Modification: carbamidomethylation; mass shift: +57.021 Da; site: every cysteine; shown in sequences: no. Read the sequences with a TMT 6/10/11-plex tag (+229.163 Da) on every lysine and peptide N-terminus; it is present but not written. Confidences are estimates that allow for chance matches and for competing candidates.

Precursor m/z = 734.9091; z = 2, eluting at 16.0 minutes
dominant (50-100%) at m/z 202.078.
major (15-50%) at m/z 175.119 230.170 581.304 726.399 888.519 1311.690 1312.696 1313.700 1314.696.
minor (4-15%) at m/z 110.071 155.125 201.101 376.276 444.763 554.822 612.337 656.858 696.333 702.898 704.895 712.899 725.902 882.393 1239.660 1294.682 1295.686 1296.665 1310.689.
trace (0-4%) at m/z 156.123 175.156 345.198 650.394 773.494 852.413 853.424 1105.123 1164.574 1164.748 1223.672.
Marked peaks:
581.304,y(5)
726.399,parent-NH3 2+
888.519,b(4)
230.170,whole tag
175.119,y(1)
444.763,b(4) 2+
725.902,parent-H2O 2+
612.337,b(7) 2+
696.333,y(6)
882.393,y(8)
773.494,b(3)
1223.672,b(7)
Sequence: KGEDTFSAR, probable
Formula: C58[13C]8H107N15[15N]2O20; Mass error: -3.5 ppm; Explained intensity: 37%; Bonds covered: 5 of 8; Protein: Fructose-bisphosphate aldolase (fbaA, A0A411DRX4); Stretches of unproven order: G2-E3, T5-S7

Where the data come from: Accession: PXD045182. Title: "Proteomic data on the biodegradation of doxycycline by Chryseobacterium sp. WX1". The analysed material came from Chryseobacterium sp. P567. Sample details: strain: WX1; material: cells; time: 24 h; medium: doxycycline degradation medium. Proteins were digested with trypsin. Instrument: Orbitrap Exploris 480 (fragmentation by HCD).